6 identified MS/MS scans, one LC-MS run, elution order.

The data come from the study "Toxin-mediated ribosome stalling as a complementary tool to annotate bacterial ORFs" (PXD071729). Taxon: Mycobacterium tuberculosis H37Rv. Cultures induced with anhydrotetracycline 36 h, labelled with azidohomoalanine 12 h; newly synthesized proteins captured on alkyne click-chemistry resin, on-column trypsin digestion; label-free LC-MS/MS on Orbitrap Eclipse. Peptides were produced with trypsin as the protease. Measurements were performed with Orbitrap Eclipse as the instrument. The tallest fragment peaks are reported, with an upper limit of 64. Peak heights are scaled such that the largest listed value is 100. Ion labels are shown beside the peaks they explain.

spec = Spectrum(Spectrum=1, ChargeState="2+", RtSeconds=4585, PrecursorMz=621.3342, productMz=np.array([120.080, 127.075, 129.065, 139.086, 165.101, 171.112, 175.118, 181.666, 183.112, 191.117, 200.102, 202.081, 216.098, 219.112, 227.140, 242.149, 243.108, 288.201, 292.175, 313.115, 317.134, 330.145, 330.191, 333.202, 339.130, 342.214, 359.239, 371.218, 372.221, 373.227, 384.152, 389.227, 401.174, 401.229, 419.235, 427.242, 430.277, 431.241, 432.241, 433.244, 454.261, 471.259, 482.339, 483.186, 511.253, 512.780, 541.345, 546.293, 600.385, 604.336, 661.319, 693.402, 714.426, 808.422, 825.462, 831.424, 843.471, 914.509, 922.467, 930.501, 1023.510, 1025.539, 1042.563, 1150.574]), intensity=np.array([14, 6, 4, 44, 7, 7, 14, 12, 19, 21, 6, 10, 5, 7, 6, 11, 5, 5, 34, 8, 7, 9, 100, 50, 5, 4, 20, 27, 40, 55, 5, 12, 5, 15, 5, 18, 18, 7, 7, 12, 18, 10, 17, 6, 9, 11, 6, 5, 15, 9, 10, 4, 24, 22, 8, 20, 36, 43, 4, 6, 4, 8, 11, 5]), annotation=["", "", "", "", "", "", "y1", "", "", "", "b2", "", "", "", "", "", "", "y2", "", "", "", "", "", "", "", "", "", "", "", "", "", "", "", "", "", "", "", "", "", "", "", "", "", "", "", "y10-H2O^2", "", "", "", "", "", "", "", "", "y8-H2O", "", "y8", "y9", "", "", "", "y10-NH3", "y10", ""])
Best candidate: QAQAQALAGDIR
Assignment confidence: 90%
PTMs: none
Chemical formula: C51H88N18O18
Mass error: +1.2 ppm
Cleavages seen: 5 of 11
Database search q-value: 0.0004
Probably mixed in: SNQAENGIAALR, 2+, precursor 622.32. Ions: b2 202.08, y3 359.24, b4 401.17, y4 430.28, y6 600.39, y7 714.43

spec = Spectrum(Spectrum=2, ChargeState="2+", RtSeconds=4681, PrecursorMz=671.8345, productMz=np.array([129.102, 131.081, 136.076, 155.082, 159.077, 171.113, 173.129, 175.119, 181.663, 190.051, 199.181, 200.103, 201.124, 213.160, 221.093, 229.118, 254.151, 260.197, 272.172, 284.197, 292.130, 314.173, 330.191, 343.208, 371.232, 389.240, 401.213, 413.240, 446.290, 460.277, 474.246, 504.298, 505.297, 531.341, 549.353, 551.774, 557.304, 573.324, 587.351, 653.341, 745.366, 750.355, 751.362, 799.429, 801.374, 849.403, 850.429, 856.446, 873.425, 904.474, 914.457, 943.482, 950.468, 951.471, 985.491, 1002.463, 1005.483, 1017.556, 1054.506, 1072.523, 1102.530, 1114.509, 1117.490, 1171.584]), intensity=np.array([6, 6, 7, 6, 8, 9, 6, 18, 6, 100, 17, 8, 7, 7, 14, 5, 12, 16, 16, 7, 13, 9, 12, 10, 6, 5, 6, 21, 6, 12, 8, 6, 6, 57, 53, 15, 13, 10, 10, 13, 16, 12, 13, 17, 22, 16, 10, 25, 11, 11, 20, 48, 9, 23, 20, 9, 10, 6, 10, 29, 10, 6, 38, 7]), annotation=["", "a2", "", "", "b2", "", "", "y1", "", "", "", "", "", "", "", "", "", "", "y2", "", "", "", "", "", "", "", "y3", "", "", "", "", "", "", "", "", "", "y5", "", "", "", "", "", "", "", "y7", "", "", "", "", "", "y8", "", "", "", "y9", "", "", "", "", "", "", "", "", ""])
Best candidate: SAAQAIEDGVEPR
Assignment confidence: 90%
PTMs: none
Chemical formula: C55H91N17O22
Mass error: +1.5 ppm
Cleavages seen: 8 of 12
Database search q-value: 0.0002

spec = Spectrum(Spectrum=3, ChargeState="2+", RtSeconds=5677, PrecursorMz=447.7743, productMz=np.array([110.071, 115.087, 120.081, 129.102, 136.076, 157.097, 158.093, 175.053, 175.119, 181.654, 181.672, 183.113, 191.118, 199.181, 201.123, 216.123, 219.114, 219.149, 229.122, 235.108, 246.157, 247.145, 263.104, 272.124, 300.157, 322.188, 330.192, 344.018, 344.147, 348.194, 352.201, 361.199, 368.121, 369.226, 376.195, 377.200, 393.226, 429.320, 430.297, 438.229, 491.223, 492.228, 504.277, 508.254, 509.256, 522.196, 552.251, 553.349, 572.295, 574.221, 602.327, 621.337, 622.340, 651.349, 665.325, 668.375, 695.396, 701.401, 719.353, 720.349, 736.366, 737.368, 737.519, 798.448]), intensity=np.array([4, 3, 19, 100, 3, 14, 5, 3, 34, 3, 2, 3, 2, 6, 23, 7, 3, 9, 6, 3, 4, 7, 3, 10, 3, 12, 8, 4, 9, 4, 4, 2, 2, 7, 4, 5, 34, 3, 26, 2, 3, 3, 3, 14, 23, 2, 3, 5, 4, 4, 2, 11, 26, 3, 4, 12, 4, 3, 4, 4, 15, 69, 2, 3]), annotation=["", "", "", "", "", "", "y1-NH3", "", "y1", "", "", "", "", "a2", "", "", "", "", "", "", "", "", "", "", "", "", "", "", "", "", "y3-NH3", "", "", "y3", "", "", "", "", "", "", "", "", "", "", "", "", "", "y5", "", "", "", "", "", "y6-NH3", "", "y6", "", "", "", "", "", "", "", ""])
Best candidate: LLDALPPR
Assignment confidence: 90%
PTMs: none
Chemical formula: C41H71N11O11
Mass error: +0.7 ppm
Cleavages seen: 4 of 7
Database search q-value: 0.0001
Probably mixed in: GVDLDFAR, 2+, precursor 446.73. Ions: b2 157.10, y2 246.16, b3 272.12, y3 393.23, y4 508.25, y5 621.34, y6 736.37

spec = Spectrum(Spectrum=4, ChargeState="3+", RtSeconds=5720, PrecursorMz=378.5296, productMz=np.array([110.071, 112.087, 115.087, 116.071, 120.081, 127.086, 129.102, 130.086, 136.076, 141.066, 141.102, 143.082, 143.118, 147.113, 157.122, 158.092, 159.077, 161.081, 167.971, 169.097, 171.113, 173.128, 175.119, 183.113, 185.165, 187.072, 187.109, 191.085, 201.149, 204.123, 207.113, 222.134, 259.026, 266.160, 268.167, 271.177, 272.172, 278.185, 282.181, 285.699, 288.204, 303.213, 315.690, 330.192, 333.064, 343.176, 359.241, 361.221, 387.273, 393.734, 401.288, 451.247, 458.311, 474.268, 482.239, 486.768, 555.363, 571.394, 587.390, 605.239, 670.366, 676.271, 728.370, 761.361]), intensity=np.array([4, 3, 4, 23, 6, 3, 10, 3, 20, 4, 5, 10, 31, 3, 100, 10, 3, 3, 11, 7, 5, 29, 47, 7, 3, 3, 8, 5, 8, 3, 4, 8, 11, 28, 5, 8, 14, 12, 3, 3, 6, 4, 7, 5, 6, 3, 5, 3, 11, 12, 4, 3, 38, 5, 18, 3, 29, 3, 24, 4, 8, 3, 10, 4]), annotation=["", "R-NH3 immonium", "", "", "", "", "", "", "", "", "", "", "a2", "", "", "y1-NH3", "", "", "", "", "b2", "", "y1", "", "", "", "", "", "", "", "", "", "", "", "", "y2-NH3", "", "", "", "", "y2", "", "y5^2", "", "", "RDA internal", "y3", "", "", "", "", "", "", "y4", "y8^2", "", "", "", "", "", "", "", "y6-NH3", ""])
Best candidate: AVSMDRDALR
Assignment confidence: 99%
PTMs: none
Chemical formula: C45H80N16O16S
Mass error: +1.0 ppm
Cleavages seen: 6 of 9
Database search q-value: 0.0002

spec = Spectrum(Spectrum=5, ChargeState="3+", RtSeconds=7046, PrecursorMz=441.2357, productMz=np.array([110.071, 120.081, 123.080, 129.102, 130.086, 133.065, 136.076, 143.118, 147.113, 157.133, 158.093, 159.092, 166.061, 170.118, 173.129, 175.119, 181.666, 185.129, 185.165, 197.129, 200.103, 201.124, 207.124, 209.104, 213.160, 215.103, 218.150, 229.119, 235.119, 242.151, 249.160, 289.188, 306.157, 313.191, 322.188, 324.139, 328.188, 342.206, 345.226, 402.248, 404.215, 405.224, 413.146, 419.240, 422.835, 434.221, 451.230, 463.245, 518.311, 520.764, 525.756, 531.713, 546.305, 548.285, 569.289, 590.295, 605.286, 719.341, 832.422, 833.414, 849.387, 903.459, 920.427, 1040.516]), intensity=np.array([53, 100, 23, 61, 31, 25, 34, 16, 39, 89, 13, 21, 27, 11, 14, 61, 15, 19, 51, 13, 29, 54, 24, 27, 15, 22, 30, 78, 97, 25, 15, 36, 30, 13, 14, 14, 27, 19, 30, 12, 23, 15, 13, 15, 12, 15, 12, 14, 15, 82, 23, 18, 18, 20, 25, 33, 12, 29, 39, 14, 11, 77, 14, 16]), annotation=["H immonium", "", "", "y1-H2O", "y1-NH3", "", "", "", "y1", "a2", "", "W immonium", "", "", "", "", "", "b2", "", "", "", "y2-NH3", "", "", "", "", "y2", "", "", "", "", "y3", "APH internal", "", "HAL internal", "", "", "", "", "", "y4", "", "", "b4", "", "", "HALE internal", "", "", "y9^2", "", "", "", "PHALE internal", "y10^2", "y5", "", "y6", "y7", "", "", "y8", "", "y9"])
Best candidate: LAPHALEWDAAK
Assignment confidence: 99%
PTMs: none
Chemical formula: C61H92N16O17
Mass error: +2.0 ppm
Cleavages seen: 10 of 11
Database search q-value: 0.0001

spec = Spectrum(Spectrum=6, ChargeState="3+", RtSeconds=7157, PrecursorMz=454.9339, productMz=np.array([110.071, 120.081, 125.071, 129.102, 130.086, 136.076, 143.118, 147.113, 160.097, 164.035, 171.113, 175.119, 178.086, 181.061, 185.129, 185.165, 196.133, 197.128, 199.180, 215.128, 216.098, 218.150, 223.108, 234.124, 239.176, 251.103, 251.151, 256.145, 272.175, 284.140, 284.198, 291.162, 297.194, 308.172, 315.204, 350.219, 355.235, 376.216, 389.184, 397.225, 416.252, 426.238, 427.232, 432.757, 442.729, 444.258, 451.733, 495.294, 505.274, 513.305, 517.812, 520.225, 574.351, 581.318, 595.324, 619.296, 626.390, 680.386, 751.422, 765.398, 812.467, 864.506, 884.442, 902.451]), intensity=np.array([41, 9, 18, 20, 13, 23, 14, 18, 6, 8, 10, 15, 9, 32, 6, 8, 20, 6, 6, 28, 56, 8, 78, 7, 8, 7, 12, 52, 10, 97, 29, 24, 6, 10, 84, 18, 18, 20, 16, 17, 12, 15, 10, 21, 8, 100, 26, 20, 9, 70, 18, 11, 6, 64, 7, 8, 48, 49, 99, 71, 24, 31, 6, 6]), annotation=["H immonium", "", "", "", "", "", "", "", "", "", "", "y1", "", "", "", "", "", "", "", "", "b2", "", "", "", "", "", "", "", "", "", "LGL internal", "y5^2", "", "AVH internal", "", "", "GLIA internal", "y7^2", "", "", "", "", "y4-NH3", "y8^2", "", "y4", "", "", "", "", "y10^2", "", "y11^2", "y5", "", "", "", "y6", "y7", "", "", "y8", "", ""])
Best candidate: SQLGLIAVHPATR
Assignment confidence: 99%
PTMs: none
Chemical formula: C60H103N19O17
Mass error: +1.4 ppm
Cleavages seen: 8 of 12
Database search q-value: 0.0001